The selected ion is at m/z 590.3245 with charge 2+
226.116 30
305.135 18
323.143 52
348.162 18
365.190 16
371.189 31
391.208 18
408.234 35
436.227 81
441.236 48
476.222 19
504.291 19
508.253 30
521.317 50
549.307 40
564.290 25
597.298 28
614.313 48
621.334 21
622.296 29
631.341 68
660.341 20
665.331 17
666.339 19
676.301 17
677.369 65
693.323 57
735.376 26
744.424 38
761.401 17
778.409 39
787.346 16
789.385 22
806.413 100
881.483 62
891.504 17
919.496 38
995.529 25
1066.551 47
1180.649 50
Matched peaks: 631.341: y5+; 744.424: y6+ +L; 881.483: y7+ +H; 995.529: y8+ +N; 1066.551: y9+ +A; 436.227: b4+; 549.307: b5+ +L; 677.369: b6+ +Q; 806.413: b7+ +E; 919.496: b8+ +L; 614.313: y5-NH3+; 660.341: b6-NH3+; 789.385: b7-NH3+; 408.234: a4+; 521.317: a5+; 891.504: a8+; 323.143: int ANH; 365.190: int NHL; 371.189: int LQE; 508.253: int HLQE
Match: IANHLQELNK
Posterior probability: 0.99
Runners-up: none
Formula: C51H86N16O16 | Monoisotopic mass: 1178.6408 Da | Precursor mass error: -5.4 ppm | Intensity explained: 63% | Backbone bonds with an ion: 8 of 9 | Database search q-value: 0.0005 | Protein's organism: Mus musculus | Neutral mass: 1178.634 Da

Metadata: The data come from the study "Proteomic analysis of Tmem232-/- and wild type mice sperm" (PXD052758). Source species: Mus musculus. Experimental condition: material: sperm from caudal epididymis; time: 8 weeks old; multiplexed genotypes: Tmem232 knockout and wild type. Protein cleavage by trypsin. Instrument: timsTOF Pro. Fragment peaks have been charge-reduced to 1+ wherever their charge could be determined.